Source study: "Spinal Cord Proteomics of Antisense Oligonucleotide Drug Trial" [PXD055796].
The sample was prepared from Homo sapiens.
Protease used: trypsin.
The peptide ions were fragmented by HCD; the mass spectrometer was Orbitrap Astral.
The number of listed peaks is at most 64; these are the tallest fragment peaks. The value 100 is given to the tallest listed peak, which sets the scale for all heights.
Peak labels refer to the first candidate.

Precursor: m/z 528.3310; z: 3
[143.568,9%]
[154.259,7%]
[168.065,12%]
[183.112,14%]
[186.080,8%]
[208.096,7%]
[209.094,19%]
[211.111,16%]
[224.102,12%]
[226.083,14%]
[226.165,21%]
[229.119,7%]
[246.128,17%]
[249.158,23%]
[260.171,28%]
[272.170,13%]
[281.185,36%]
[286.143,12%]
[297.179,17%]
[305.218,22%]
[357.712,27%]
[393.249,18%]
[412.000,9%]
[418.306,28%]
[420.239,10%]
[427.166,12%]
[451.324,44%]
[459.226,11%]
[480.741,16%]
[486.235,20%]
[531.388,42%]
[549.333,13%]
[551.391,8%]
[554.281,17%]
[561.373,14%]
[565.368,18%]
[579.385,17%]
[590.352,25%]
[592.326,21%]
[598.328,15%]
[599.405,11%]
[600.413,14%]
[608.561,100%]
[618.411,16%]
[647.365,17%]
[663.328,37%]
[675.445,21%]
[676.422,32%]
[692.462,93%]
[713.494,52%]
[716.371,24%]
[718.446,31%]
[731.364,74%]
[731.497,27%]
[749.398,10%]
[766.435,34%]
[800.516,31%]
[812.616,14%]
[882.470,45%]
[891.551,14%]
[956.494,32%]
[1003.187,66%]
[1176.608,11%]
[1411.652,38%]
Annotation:
451.324  y1 +K[+304.2071]
226.165  y1(2+)
579.385  y2 +Q
692.462  y3 +L
418.306  b1 +[+304.2071]-L
531.388  b2 +L
618.411  b3 +S
731.497  b4 +L
891.551  b5 +C[+57.0215]
561.373  y2-H2O
675.445  y3-NH3
600.413  b3-H2O
713.494  b4-H2O
305.218  cleaved tag
Best hit: [+304.2071]-LLSLC[+57.0215]LQK[+304.2071], 0.99
Mods: a TMTpro tag on the N-terminus, carbamidomethylation on C5 and a TMTpro tag on K8
Chemical formula: C59[13C]14H129N13[15N]4O18S
Error: -3.9 ppm
Protein: STE20/SPS1-related proline-alanine-rich protein kinase (STK39, Q9UEW8)
Location: 313-320
Taxon: Homo sapiens
Stretches of unproven order: none